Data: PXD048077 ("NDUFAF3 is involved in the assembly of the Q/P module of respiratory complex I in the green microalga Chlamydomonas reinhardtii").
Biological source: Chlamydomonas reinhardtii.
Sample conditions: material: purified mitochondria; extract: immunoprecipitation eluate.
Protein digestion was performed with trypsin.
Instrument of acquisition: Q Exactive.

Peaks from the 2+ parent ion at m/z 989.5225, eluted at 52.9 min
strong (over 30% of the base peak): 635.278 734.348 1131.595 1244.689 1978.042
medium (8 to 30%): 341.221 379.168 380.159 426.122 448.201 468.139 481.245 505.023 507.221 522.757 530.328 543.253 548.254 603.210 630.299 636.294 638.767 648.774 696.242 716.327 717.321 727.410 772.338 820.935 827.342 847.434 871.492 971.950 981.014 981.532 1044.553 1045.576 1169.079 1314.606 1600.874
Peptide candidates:
1) SYQQQVLSN(deam)SQALAGALAK (55%)
2) SYQQQVLSNSQ(deam)ALAGALAK (30%)
The site of the modification is ambiguous.
Protein match: Serine hydroxymethyltransferase (shmt, Q8W4V3) | Location: 361-379 | Taxon: Chlamydomonas reinhardtii | Measured neutral mass: 1977.030 Da
Matched peaks (top candidate):
341.221 int. QVL
379.168 b3
507.221 b4
530.328 y6
635.278 b5
716.327 b6-H2O
717.321 b6-NH3
727.410 y15-H2O++
734.348 b6
847.434 b7
981.014 precursor-NH3++
1131.595 y12
1244.689 y13